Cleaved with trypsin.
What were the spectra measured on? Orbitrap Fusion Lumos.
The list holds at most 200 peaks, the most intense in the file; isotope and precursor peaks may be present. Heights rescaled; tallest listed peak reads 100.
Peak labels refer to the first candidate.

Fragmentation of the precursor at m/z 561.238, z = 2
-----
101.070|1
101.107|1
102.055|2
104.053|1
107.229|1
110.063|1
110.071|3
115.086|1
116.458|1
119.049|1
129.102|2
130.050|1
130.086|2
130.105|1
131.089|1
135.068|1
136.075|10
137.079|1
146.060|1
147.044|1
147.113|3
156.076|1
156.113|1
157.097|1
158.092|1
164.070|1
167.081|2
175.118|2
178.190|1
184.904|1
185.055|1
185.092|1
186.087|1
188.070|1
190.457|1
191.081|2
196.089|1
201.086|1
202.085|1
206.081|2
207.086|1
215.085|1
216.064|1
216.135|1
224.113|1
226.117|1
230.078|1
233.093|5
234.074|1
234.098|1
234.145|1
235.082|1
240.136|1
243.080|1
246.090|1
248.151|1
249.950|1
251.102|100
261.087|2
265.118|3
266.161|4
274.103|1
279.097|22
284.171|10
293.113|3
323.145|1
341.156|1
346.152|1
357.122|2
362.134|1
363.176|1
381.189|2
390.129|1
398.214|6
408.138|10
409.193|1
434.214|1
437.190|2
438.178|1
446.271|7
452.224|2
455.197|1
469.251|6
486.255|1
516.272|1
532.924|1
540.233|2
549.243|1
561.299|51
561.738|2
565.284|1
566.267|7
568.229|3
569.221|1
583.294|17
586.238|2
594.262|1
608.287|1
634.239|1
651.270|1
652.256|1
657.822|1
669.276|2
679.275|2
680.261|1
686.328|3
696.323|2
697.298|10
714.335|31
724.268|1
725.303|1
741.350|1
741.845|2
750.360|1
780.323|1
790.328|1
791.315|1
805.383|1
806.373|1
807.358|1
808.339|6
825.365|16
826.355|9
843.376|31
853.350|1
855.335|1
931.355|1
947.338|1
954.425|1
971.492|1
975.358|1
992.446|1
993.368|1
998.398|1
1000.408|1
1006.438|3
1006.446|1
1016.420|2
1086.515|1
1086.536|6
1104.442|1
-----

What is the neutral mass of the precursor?
M = (m/z − 1.00728) × 2 = 1120.461 Da.

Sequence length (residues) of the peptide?
9 residues.

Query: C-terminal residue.
K, that is, lysine.

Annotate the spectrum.
147.113 -> y1 +K; 284.171 -> y2 +H; 398.214 -> y3 +N; 469.251 -> y4 +A; 583.294 -> y5 +N; 714.335 -> y6 +M; 843.376 -> y7 +E; 1006.438 -> y8 +Y; 279.097 -> b2 +DY; 408.138 -> b3 +E; 975.358 -> b8; 129.102 -> y1-H2O; 130.086 -> y1-NH3; 266.161 -> y2-H2O; 381.189 -> y3-NH3; 452.224 -> y4-NH3; 566.267 -> y5-NH3; 825.365 -> y7-H2O; 826.355 -> y7-NH3; 261.087 -> b2-H2O; 390.129 -> b3-H2O; 251.102 -> a2; 158.092 -> NA-CO internal; 186.087 -> NA internal; 246.090 -> MN internal; 265.118 -> YE-CO internal; 293.113 -> YE internal; 323.145 -> ANH internal; 437.190 -> NANH internal; 101.107 -> Imm-K; 102.055 -> Imm-E; 104.053 -> Imm-M; 110.071 -> Imm-H; 136.075 -> Imm-Y; 130.105 -> y1-H2O isotope; 131.089 -> y1-NH3 isotope; 137.079 -> Imm-Y isotope

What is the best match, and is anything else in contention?
DYEMNANHK, near certain, 99%